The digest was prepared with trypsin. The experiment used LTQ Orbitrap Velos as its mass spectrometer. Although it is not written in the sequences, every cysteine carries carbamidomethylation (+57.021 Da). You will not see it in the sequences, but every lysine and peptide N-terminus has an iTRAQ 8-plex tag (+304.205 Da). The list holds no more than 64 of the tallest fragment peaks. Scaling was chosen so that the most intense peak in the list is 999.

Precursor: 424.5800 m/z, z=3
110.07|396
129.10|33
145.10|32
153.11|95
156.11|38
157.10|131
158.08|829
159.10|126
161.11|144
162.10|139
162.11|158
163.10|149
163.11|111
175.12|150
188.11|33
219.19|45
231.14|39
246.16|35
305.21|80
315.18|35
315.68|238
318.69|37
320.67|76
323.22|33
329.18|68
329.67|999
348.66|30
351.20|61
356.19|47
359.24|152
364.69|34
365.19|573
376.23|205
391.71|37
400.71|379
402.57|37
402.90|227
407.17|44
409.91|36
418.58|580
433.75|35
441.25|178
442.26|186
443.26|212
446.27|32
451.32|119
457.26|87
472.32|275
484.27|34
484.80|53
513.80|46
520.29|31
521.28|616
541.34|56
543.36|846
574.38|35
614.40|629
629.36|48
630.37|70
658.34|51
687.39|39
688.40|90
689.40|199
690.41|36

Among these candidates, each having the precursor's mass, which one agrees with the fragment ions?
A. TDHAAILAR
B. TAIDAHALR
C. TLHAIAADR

Which one? A, TDHAAILAR. How many b and y ions does each candidate match? 15 for A, 4 for B and 2 for C.

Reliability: 99%
Labelled peaks:
| m/z | ion |
|---|---|
| 175.12 | y1 +R |
| 246.16 | y2 +A |
| 359.24 | y3 +L |
| 472.32 | y4 +I |
| 543.36 | y5 +A |
| 614.40 | y6 +A |
| 376.23 | y7++ +H |
| 433.75 | y8++ +D |
| 521.28 | b2 +TD |
| 658.34 | b3 +H |
| 329.67 | b3++ |
| 365.19 | b4++ +A |
| 400.71 | b5++ +A |
| 457.26 | b6++ +I |
| 513.80 | b7++ +L |
| 320.67 | b3-H2O++ |
| 356.19 | b4-H2O++ |
| 391.71 | b5-H2O++ |
| 418.58 | p-H2O+++ |
| 110.07 | imm(H) |